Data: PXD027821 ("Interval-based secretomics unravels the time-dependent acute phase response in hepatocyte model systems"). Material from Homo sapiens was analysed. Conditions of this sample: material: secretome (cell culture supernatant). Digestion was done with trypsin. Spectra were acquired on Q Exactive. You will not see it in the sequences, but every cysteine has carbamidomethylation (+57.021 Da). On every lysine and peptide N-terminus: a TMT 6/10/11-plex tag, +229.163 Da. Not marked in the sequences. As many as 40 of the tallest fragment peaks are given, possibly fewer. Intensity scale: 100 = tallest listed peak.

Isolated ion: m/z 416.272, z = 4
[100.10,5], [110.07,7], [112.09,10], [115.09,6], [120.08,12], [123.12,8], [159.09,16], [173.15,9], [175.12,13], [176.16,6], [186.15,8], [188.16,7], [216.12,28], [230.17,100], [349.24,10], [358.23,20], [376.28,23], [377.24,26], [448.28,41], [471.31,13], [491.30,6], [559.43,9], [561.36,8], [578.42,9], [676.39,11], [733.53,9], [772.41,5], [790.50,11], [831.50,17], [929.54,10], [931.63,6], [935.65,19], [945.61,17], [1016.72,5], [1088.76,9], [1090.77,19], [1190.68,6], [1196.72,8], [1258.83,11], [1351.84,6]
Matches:
1) FAIRPDKK (confidence 99%)
Modified residues: only the fixed ones; Elemental formula: C69[13C]12H135N16[15N]3O17; Share of listed intensity explained: 47%; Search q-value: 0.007; Species: Homo sapiens; Measured neutral mass: 1661.059 Da; Order taken from the database: P5-D6
Peak annotations: tag ion 230.17, b2 448.28, b1 377.24, y1 376.28, y4 945.61, F immonium 120.08, R-NH3 immonium 112.09, a1 349.24, b6 929.54, y2 733.53, b3 561.36